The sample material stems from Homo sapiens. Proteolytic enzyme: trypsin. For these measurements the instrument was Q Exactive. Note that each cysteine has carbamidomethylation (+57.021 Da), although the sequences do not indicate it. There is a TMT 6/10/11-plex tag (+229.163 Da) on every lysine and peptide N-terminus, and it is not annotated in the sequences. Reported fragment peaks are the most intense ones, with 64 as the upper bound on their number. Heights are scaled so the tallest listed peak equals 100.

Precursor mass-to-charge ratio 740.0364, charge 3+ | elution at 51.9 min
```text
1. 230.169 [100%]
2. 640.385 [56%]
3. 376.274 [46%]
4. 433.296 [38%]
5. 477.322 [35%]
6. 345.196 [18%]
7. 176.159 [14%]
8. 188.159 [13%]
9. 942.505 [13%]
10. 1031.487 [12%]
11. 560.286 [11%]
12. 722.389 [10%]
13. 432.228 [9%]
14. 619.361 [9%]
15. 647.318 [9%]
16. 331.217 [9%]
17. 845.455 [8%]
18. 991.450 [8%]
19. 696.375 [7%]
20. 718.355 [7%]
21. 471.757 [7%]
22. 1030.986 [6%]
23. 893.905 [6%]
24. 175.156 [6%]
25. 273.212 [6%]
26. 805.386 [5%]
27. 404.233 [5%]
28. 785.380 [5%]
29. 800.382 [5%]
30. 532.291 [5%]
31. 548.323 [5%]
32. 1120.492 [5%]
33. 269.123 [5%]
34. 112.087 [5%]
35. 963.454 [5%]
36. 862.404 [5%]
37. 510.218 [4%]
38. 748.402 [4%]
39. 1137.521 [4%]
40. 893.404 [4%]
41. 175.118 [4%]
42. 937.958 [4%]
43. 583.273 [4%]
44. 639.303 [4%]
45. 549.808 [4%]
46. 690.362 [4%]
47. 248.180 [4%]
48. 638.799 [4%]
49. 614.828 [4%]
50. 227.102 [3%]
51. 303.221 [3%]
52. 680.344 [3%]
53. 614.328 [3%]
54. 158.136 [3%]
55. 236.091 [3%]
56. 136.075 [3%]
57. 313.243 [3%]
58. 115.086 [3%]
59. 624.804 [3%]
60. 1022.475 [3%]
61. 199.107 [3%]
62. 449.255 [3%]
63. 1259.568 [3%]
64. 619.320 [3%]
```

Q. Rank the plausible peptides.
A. DSQSASGEERPPEADGK
Posterior probability: 99%
Close rivals: none close

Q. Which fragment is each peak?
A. tag ion (230.169); y1 (376.274); y2 (433.296); b1 (345.196); y7 (942.505); b3 (560.286); b2 (432.228); y4 (619.361); b4 (647.318); y6 (845.455); b8 (991.450); b5 (718.355); y7 2+ (471.757); b15 2+ M+1 (893.905); b6 (805.386); a2 (404.233); a3 (532.291); y3 (548.323); b9 (1120.492); imm(R-NH3) (112.087); a8 (963.454); b7 (862.404); internal-PPEAD (510.218); y5 (748.402); b15 2+ (893.404); b10 2+ M+1 (639.303); y8 2+ (549.808); a5 (690.362); b10 2+ (638.799); y9 2+ M+1 (614.828); y9 2+ (614.328); b10-NH3 (1259.568); a4 (619.320)

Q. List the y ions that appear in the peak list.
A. y1, y2, y3, y4, y5, y6, y7, y8 and y9.

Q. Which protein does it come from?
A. Protein PRRC2A (PRRC2A, P48634), residues 360 to 376.